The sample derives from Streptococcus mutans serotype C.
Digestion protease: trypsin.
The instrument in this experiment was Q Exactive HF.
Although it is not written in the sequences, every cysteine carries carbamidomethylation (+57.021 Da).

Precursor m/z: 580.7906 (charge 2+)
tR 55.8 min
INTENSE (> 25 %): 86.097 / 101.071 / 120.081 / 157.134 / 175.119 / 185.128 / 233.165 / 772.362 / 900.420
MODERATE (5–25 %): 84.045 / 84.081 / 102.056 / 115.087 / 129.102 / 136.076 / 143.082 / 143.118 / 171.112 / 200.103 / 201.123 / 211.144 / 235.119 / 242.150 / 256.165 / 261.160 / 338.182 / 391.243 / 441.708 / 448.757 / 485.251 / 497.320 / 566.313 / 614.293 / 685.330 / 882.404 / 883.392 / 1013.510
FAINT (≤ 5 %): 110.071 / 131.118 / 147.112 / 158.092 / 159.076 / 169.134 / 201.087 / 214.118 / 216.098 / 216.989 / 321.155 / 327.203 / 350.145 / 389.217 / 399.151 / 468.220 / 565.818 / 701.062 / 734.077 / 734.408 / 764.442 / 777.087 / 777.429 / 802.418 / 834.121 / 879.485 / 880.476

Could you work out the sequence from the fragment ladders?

Neutral precursor mass: 1159.567 Da, from m/z 580.7906 at charge 2+.

The y series is read from the C-terminus and starts from water plus a proton (19.018):
y1 175.119: +156.101 = R
y2 338.182: +163.063 = Y
y3 485.251: +147.069 = F
y4 614.293: +129.042 = E
y5 685.330: +71.037 = A
y6 772.362: +87.032 = S
y7 900.420: +128.058 = Q
y8 1013.510: +113.090 = L/I
Last y -> MH+ (whole peptide): 147.06 = F

Reading from the N-terminal end, the b series starts at a proton (1.007):
b2 261.160: +260.153 = a gap that may be F + L/I (this step gives no order)
b3 389.217: +128.057 = Q

The matched sequence, FLQSAEFYR, has a theoretical mass of 1159.566 Da. Telling L from I takes more than these masses.

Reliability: almost certain
What each peak is: 84.05 -> E-H2O immonium; 86.10 -> L/I immonium; 101.07 -> Q immonium; 102.06 -> E immonium; 120.08 -> F immonium; 136.08 -> Y immonium; 158.09 -> y1-NH3; 159.08 -> internal-SA; 175.12 -> y1; 201.09 -> internal-AE; 216.10 -> internal-QS; 233.17 -> a2; 242.15 -> internal-LQ; 261.16 -> b2; 321.16 -> y2-NH3; 338.18 -> y2; 389.22 -> b3; 441.71 -> y7-H2O²⁺; 468.22 -> y3-NH3; 485.25 -> y3; 614.29 -> y4; 685.33 -> y5; 772.36 -> y6; 882.40 -> y7-H2O; 883.39 -> y7-NH3; 900.42 -> y7; 1013.51 -> y8